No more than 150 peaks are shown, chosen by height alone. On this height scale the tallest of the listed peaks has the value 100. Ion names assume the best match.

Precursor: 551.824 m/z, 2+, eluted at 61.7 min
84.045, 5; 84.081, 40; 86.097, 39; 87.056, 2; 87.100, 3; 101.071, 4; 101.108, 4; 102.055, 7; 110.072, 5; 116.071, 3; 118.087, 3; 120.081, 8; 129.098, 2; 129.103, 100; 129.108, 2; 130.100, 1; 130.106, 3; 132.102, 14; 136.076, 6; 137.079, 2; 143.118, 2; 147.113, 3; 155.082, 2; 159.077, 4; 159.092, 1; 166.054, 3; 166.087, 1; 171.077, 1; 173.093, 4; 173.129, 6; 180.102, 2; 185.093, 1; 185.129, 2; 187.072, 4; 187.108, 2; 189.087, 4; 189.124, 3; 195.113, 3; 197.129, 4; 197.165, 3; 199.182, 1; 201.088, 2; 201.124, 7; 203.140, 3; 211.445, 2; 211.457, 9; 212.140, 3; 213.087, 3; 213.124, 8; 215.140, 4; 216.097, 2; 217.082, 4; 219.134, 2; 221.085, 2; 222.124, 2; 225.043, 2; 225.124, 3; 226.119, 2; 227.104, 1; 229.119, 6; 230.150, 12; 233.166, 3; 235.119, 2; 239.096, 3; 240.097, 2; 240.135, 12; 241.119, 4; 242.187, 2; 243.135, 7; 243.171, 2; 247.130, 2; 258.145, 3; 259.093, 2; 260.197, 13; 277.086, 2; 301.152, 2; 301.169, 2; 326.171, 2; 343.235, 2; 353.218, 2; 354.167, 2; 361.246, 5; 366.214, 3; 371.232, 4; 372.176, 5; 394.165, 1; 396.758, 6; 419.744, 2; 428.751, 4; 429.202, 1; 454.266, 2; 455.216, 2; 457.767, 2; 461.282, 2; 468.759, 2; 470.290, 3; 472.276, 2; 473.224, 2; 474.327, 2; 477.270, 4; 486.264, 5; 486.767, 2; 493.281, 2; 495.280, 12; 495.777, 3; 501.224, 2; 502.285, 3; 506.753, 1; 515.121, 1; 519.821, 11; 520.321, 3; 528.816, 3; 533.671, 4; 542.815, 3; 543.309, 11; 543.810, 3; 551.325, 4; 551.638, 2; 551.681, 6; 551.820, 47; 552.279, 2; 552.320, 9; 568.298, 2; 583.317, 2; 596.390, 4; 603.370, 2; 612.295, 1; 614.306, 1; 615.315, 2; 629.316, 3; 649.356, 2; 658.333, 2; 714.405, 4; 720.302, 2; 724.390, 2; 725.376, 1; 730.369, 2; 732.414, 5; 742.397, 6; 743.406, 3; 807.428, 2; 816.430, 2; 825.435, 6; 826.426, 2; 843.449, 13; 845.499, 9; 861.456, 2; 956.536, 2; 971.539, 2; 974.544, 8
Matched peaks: 132.102: y1 +I | 260.197: y2 +K | 361.246: y3 +T | 474.327: y4 +L | 603.370: y5 +E | 732.414: y6 +E | 845.499: y7 +I | 974.544: y8 +E | 258.145: b2 +KE | 371.232: b3 +I | 629.316: b5 +EE | 742.397: b6 +L | 843.449: b7 +T | 971.539: b8 +K | 242.187: y2-H2O | 243.171: y2-NH3 | 714.405: y6-H2O | 956.536: y8-H2O | 240.135: b2-H2O | 241.119: b2-NH3 | 353.218: b3-H2O | 612.295: b5-NH3 | 724.390: b6-H2O | 725.376: b6-NH3 | 825.435: b7-H2O | 826.426: b7-NH3 | 477.270: b8-H2O²⁺ | 101.108: a1 | 230.150: a2 | 343.235: a3 | 542.815: parent-H2O²⁺ | 543.309: parent-NH3²⁺ | 551.820: parent²⁺ | 354.167: internal EIE-H2O | 372.176: internal EIE | 472.276: internal ELTK | 473.224: internal EELT | 501.224: internal EIEE | 84.045: immonium E-H2O | 84.081: immonium K-NH3 | 86.097: immonium L/I | 102.055: immonium E | 87.100: immonium L/I 13C | 543.810: parent-NH3²⁺ 13C | 552.320: parent²⁺ 13C | 743.406: b6 13C
Top hit: KEIEELTKI
Match confidence: firm, 99%
Other possibilities: none close
Modifications: none; Matched intensity: 45%; Bonds covered: 8 of 8; Source protein: Transforming acidic coiled-coil-containing protein 2 (TACC2, O95359); Location: 2929-2937; Observed mass: 1101.633 Da

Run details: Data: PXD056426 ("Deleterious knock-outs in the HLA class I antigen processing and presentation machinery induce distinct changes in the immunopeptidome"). The sample comes from Homo sapiens. Sample details: strain: HAP1; material: cultured cells; extract: HLA class I immunopeptides (W6/32 immunoprecipitation). Sample preparation did not include digestion with a protease. Which instrument and fragmentation? Q Exactive HF and HCD.